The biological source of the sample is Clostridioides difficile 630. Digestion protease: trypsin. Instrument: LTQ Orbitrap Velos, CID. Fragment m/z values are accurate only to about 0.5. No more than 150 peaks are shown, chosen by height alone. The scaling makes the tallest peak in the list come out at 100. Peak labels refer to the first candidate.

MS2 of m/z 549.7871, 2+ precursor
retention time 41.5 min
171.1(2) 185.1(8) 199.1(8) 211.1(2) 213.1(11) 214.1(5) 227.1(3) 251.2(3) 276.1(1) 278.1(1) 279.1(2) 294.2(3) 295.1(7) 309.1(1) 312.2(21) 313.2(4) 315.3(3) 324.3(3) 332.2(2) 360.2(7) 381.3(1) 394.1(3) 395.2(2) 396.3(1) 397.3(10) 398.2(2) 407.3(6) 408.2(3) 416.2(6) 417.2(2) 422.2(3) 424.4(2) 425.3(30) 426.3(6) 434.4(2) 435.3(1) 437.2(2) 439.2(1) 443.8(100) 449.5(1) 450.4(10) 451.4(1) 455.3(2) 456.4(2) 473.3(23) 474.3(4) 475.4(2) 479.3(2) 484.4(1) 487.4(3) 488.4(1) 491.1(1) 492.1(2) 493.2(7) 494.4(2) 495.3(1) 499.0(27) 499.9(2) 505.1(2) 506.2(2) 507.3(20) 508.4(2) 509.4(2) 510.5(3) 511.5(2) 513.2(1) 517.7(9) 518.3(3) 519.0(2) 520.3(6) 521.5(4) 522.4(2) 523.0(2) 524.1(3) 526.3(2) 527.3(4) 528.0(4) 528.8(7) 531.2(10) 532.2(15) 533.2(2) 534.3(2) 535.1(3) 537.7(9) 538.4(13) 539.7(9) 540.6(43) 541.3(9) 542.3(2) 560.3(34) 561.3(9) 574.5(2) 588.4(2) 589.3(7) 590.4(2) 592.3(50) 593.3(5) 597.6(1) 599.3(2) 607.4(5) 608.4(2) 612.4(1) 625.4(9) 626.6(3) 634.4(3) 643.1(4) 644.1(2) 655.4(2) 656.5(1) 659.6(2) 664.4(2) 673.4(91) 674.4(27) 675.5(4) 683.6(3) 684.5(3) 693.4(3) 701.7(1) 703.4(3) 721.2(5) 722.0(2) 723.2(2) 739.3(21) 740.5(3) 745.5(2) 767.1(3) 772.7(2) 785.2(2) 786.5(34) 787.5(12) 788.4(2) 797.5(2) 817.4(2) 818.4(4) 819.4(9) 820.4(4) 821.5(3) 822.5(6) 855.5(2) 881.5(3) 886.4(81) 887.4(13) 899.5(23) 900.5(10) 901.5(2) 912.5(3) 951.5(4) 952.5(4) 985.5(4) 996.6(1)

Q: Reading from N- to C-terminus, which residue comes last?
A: Lysine, K.

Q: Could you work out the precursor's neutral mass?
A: By the relation M = (m/z − 1.00728) × 2, M is 1097.560 Da.

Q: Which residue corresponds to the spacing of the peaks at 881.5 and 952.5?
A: It works out to 71.0, which fits alanine (A) (residue mass 71.0).

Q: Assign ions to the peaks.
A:
* 185.1 = a(2)
* 213.1 = b(2)
* 360.2 = b(3)
* 443.8 = y(7)++
* 507.3 = b(4)
* 508.4 = b(4) isotope
* 540.6 = precursor-H2O++
* 592.3 = y(5)
* 593.3 = y(5) isotope
* 739.3 = y(6)
* 740.5 = y(6) isotope
* 881.5 = b(7)
* 886.4 = y(7)
* 887.4 = y(7) isotope
* 952.5 = b(8)
* 985.5 = y(8)

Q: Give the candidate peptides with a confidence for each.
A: IVFM[+15.9949]PYNAK [0.99]

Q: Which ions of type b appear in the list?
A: b2, b3, b4, b7 and b8.

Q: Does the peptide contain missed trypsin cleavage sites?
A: None were missed.